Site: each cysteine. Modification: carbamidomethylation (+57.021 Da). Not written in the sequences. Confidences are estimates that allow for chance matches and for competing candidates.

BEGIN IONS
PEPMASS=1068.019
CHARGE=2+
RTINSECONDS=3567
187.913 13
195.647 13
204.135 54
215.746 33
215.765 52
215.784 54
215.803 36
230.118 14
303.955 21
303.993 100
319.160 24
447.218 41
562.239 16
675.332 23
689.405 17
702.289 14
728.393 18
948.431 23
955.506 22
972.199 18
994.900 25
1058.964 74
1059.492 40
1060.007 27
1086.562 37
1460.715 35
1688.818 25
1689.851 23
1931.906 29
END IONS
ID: VREITENLMTTGDLDQDGK
Estimated confidence: 99%
Lower-ranked matches: none close
Chemical formula: C87H147N25O35S; Theoretical neutral mass: 2134.0212 Da; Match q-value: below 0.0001; Precursor neutral mass: 2134.023 Da; Stretches of unproven order: V1-E6, N7-L8, T11-D13, G18-K19
Ions assigned: y2 at 204.135; y3 at 319.160; y4 at 447.218; y5 at 562.239; y6 at 675.332; b6 at 728.393; y9 at 948.431; b8 at 955.506; prec-NH3++ at 1059.492; b9 at 1086.562; b13 at 1460.715; b15 at 1688.818; b17 at 1931.906

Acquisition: The biological source of the sample is Bos taurus. Recorded for this sample: material: testes parenchyma. The peptides result from digestion with trypsin. MS/MS on Q Exactive, fragmentation by HCD.